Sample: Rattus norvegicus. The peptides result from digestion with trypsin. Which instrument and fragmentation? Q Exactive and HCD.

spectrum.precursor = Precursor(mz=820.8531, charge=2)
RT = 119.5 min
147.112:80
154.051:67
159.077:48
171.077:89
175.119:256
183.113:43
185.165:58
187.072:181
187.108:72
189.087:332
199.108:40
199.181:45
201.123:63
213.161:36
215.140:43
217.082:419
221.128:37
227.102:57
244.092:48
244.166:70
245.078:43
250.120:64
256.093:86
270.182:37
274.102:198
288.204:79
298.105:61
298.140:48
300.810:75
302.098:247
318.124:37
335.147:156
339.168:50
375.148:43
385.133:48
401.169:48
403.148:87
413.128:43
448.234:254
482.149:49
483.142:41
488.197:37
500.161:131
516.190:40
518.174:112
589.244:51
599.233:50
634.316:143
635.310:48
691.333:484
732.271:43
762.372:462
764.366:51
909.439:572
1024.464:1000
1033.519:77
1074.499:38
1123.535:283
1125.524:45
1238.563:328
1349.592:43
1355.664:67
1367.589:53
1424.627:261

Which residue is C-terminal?
R, arginine.

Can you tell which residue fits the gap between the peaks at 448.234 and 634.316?
A gap of 186.082 fits tryptophan (W), residue mass 186.079.

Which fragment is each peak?
* 159.08 = internal EG-CO
* 175.12 = y1
* 187.07 = internal EG
* 189.09 = a2
* 217.08 = b2
* 245.08 = internal ED
* 256.09 = b3-H2O
* 274.10 = b3
* 302.10 = internal GED
* 318.12 = y2-NH3
* 335.15 = y2
* 375.15 = a4
* 385.13 = b4-H2O
* 401.17 = internal GEDV
* 403.15 = b4
* 448.23 = y3
* 500.16 = b5-H2O
* 518.17 = b5
* 599.23 = b6-H2O
* 634.32 = y4
* 691.33 = y5
* 732.27 = b7
* 762.37 = y6
* 909.44 = y7
* 1024.46 = y8
* 1123.54 = y9
* 1238.56 = y10
* 1349.59 = y11-H2O
* 1367.59 = y11
* 1424.63 = y12

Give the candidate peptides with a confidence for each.
SEGEDVDFAGWLC(cam)R 0.99

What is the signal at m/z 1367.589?
The signal at m/z 1367.589 is annotated y11: the last 11 residues (EDVDFAGWLCR), charge 1+.

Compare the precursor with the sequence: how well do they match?
The calculated m/z comes out at 820.8541, for an error of -1.2 ppm.